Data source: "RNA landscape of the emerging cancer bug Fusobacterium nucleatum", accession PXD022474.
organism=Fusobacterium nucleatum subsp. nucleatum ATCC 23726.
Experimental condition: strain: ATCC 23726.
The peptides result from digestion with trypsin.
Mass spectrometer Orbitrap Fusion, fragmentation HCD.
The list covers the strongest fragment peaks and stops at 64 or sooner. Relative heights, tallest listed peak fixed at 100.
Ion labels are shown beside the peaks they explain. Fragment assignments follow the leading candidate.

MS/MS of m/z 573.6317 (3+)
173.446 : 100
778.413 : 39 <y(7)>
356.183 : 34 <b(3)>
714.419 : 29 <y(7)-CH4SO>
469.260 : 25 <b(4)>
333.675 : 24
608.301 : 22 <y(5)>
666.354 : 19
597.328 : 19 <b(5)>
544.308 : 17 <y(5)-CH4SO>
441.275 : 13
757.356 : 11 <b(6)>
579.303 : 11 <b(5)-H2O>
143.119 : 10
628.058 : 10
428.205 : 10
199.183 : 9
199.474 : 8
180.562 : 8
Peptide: (+26.02)-ITDLQC(+57.02)ALGIVQM(+15.99)SK
Confidence in the match: possible